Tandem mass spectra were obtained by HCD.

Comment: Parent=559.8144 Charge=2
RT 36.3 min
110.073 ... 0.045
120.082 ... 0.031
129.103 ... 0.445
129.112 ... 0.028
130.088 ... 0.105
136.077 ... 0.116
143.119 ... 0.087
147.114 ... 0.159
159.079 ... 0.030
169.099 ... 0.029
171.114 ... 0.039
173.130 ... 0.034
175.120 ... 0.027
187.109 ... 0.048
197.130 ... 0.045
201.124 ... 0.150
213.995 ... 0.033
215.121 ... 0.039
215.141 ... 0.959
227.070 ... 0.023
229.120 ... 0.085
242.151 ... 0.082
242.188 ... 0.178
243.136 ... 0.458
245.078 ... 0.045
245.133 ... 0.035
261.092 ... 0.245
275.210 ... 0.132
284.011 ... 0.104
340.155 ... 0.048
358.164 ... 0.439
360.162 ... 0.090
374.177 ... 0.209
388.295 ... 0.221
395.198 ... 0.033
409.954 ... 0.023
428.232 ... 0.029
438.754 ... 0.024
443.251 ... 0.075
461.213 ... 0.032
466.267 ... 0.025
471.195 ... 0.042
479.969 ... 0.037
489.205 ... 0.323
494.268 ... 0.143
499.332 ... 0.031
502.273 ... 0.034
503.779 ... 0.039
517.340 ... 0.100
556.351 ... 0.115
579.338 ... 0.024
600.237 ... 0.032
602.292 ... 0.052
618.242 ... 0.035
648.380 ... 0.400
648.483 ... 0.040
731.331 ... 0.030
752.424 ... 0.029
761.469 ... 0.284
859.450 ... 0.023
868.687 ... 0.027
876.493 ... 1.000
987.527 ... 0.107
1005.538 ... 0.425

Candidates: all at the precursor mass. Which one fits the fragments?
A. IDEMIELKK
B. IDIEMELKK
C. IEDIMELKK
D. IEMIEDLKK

C, that is, IEDIMELKK.

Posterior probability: 99%
Interpreted peaks:
  129.10 y_1-H2O
  130.09 y_1-NH3
  147.11 y_1
  201.12 int DI-CO
  215.14 a_2
  227.07 int ED-H2O
  229.12 int DI
  242.19 int LK
  243.14 b_2
  245.08 int ED
  245.13 int IM
  261.09 int ME
  275.21 y_2
  340.16 b_3-H2O
  358.16 b_3
  360.16 int DIM
  374.18 int IME
  388.30 y_3
  438.75 y_7^2
  489.21 int EDIM
  494.27 y_8-H2O^2
  499.33 y_4-H2O
  502.27 int MELK
  517.34 y_4
  602.29 b_5
  648.38 y_5
  731.33 b_6
  761.47 y_6
  876.49 y_7
  987.53 y_8-H2O
  1005.54 y_8